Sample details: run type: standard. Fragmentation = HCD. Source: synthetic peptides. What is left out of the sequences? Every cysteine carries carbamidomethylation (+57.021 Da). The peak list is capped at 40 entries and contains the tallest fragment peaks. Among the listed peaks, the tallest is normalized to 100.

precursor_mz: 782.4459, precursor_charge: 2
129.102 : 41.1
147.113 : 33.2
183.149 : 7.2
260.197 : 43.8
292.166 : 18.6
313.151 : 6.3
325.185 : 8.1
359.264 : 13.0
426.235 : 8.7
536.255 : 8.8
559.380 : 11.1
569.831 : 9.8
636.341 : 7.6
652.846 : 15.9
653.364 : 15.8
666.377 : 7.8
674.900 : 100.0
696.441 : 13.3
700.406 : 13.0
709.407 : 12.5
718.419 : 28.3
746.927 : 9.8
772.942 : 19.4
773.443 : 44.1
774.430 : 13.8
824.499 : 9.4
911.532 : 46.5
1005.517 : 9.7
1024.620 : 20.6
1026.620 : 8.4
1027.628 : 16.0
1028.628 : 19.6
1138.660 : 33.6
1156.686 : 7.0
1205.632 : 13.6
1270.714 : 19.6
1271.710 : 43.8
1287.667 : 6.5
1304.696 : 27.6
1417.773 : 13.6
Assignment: AGSPINLSQHSLVIK (prob. 0.99)
PTMs: none
Molecular formula: C69H118N20O21
Monoisotopic mass: 1562.8780 Da
Precursor error: -0.5 ppm
Explained intensity: 73%
Neutral mass: 1562.877 Da
Matched peaks: y12(2+) 674.900; y8 911.532; prec-H2O(2+) 773.443; y2 260.197; y1-H2O 129.102; y10 1138.660; y1 147.113; y13(2+) 718.419; b13 1304.696; y9 1024.620; b13(2+) 652.846; b7 653.364; b14 1417.773; b12 1205.632; y6 696.441; y3 359.264; y5 559.380; y14(2+) 746.927; y10(2+) 569.831; b10 1005.517; y7 824.499; b5 426.235; int PIN 325.185; b7-NH3 636.341; b13-NH3 1287.667; b4 313.151